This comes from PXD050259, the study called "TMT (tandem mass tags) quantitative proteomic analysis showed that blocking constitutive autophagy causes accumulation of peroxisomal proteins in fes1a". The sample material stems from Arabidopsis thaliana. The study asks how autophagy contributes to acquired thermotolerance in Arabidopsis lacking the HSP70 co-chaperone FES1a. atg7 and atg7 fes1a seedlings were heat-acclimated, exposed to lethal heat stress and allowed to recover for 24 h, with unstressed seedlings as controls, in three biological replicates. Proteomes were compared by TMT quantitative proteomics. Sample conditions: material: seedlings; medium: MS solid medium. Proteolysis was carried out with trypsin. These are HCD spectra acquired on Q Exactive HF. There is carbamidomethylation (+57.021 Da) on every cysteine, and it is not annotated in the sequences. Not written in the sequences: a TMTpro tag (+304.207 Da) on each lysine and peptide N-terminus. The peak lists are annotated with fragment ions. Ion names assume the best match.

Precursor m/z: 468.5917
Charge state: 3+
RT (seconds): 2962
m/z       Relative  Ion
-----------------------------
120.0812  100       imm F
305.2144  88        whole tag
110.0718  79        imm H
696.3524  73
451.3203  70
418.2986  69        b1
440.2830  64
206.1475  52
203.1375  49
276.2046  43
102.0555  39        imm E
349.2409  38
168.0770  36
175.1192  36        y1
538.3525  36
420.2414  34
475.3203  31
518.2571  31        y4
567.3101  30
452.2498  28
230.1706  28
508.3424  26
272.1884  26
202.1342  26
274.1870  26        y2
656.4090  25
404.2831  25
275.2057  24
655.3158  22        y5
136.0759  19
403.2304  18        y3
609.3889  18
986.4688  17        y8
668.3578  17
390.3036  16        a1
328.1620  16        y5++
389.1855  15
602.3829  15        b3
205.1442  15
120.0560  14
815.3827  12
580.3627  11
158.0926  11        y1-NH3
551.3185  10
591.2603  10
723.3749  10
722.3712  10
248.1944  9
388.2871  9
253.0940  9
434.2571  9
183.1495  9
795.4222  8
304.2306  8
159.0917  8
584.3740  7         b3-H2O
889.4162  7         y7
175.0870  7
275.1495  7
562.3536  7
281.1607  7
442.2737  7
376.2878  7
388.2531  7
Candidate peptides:
1. LPSFHDEVR [high]
Chemical formula: C57[13C]7H99N15[15N]2O18
Precursor error: +0.2 ppm
Explained intensity: 36%
Bonds covered: 8 of 8
Observed mass: 1402.753 Da